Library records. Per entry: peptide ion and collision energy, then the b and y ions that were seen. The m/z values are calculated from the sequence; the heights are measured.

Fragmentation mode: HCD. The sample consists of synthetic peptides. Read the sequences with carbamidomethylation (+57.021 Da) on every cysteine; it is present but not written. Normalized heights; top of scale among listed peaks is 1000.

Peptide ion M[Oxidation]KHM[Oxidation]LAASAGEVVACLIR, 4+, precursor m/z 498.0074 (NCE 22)
175.119|48 y1, 281.163|45 y4²⁺, 288.203|62 y2, 316.681|116 y5²⁺
344.165|10 b10³⁺, 366.215|112 y6²⁺, 387.179|9 b11³⁺, 401.287|86 y3
415.749|28 y7²⁺, 420.202|55 b12³⁺, 453.225|66 b13³⁺, 476.904|33 b14³⁺
487.233|50 b9²⁺, 515.744|96 b10²⁺, 561.318|360 y4, 580.265|1000 b11²⁺
629.800|965 b12²⁺, 632.355|755 y5, 679.334|171 b13²⁺, 714.852|62 b14²⁺
731.423|280 y6, 744.353|10 b6, 794.868|31 b15²⁺, 830.492|24 y7
1159.523|10 b11

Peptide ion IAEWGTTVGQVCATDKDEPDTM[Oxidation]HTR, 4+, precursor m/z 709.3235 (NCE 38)
175.119|303 y1, 185.128|1000 b2, 276.167|167 y2, 314.171|422 b3
413.226|195 y3, 437.198|237 y7²⁺, 560.261|108 y4, 623.280|121 y10²⁺
661.309|413 y5, 731.317|112 y12²⁺, 759.367|90 b7, 766.836|119 y13²⁺
846.851|366 y14²⁺, 873.388|587 y7, 896.385|329 y15²⁺, 960.415|87 y16²⁺
988.925|428 y17²⁺, 1002.431|242 y8, 1038.460|121 y18²⁺, 1088.984|89 y19²⁺
1117.458|152 y9, 1245.553|161 y10, 1360.580|117 y11

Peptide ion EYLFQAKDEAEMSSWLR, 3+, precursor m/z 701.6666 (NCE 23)
175.119|209 y1, 288.203|76 y2, 293.113|250 b2, 390.197|253 y6²⁺
474.282|92 y3, 561.314|322 y4, 598.285|90 b10²⁺, 648.346|1000 y5
662.806|330 b11²⁺, 711.838|259 y12²⁺, 775.867|467 y13²⁺, 779.387|742 y6
849.401|652 y14²⁺, 905.943|428 y15²⁺, 908.429|344 y7, 979.467|78 y8

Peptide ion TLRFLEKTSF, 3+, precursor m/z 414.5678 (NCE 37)
166.086|1000 y1, 186.124|111 b3²⁺, 215.139|95 b2, 253.118|465 y2
354.166|44 y3, 371.240|600 b3, 444.769|164 b7²⁺, 482.261|163 y4
514.282|50 y8²⁺, 518.309|327 b4, 570.824|86 y9²⁺, 611.304|82 y5
631.393|274 b5, 760.435|174 b6, 888.530|72 b7

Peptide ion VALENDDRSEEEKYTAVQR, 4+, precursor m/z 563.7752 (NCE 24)
171.113|167 b2, 175.119|5 y1, 284.197|20 b3, 303.178|3 y2
332.182|6 y8³⁺, 369.201|9 y6²⁺, 402.246|6 y3, 413.239|5 b4
433.248|6 y7²⁺, 473.283|13 y4, 497.769|21 y8²⁺, 499.255|3 y12³⁺
500.738|3 b9²⁺, 537.597|47 y13³⁺, 560.257|4 b14³⁺, 562.291|8 y9²⁺
565.260|2 b10²⁺, 574.331|30 y5, 575.939|7 y14³⁺, 613.954|78 y15³⁺
629.781|2 b11²⁺, 642.309|8 b6, 656.968|216 y16³⁺, 670.328|5 y11²⁺
694.302|5 b12²⁺, 694.663|1000 y17³⁺, 718.342|520 y18³⁺, 737.394|34 y6
748.379|8 y12²⁺, 758.350|2 b13²⁺, 805.892|6 y13²⁺, 863.406|2 y14²⁺
865.489|2 y7, 890.405|2 b15²⁺, 920.427|10 y15²⁺, 984.948|5 y16²⁺
1387.597|2 b12

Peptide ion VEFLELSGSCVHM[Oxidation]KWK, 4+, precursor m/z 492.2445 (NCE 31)
147.113|293 y1, 229.118|303 b2, 333.192|125 y2, 376.187|342 b3
412.527|38 y10³⁺, 422.729|33 y6²⁺, 461.287|126 y3, 489.271|160 b4
502.744|69 y7²⁺, 546.260|160 y8²⁺, 574.771|507 y9²⁺, 608.323|77 y4
618.287|1000 y10²⁺, 674.829|166 y11²⁺, 745.381|111 y5, 844.450|29 y6

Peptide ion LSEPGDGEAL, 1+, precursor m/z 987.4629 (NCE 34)
132.102|17 y1, 201.123|27 b2, 203.139|26 y2, 330.166|16 b3
332.182|12 y3, 504.230|60 y5, 561.251|82 y6, 658.304|1000 y7
785.331|12 b8, 787.347|17 y8, 856.368|15 b9

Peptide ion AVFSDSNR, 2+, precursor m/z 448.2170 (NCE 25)
171.113|315 b2, 175.119|15 y1, 289.162|6 y2, 289.630|2 y5²⁺
318.181|33 b3, 363.164|286 y6²⁺, 376.194|81 y3, 405.213|7 b4
412.698|10 y7²⁺, 491.221|166 y4, 520.240|3 b5, 578.253|448 y5
607.272|2 b6, 725.321|1000 y6, 824.390|10 y7

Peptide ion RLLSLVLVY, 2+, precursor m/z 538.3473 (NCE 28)
182.081|288 y1, 281.150|164 y2, 292.200|7 b5²⁺, 341.734|114 b6²⁺
394.234|16 y3, 398.276|154 b7²⁺, 447.810|18 b8²⁺, 583.393|81 b5
682.461|539 b6, 795.545|1000 b7, 894.614|324 b8

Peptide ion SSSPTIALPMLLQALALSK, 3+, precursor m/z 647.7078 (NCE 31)
147.113|712 y1, 175.071|140 b2, 234.145|591 y2, 347.229|428 y3
418.266|657 y4, 531.350|477 y5, 573.288|125 b6, 592.857|132 y11²⁺
602.387|1000 y6, 644.325|178 b7, 730.446|340 y7, 757.409|278 b8
843.530|253 y8, 854.462|46 b9, 956.614|147 y9, 985.502|244 b10
1087.654|43 y10, 1098.586|124 b11, 1184.707|209 y11